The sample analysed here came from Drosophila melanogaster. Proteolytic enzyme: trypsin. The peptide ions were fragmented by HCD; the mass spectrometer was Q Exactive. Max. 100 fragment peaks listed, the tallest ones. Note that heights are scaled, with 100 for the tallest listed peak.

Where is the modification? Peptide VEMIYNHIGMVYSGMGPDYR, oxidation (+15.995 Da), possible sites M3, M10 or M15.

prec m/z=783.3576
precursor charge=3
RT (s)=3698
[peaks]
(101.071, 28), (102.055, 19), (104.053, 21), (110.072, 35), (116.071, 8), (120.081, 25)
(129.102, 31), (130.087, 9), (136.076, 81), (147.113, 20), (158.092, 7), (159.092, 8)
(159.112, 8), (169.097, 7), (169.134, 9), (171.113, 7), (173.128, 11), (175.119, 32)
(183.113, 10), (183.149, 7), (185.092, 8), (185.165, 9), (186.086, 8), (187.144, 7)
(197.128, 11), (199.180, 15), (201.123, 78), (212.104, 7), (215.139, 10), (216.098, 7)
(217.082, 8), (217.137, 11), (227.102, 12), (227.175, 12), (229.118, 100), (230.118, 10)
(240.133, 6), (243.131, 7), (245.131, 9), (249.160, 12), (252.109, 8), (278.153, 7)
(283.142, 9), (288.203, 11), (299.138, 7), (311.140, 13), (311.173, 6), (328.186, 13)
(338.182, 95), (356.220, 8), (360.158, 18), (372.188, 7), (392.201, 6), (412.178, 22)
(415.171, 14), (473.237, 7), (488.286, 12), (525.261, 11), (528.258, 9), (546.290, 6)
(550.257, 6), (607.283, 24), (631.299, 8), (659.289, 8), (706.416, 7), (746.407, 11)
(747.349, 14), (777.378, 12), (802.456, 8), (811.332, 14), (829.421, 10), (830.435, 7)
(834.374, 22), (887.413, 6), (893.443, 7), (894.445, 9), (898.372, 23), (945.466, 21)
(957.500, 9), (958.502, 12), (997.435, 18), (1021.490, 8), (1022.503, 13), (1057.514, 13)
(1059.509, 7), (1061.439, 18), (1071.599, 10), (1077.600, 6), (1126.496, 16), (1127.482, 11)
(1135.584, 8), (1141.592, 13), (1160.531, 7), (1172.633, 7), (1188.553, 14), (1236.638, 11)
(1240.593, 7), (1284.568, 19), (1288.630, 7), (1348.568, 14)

The evidence from y7 at 811.332, y8 at 898.372 and y9 at 1061.439 fits M15 and not M10. M15 fits b3 at 360.158, y8 at 898.372 and y9 at 1061.439; the alternative, M3, fails to. The modification sits at M15, so the peptide is VEMIYNHIGMVYSGM[Oxidation]GPDYR.

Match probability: 0.99
Interpreted peaks:
229.118,b2
338.182,y2
136.076,immonium Y
201.123,a2
110.072,immonium H
175.119,y1
607.283,y5
898.372,y8
834.374,y8-64
104.053,immonium M
102.055,immonium E
1284.568,y12-64
1061.439,y9
997.435,b18-17(2+)
360.158,b3
415.171,int YNH
811.332,y7
1188.553,b10
1348.568,y12
1057.514,b9
217.137,int MI-28
528.258,int IYNH
245.131,int MI
252.109,int NH
158.092,y1-17
473.237,b4
171.113,int IG
887.413,b7
550.257,y4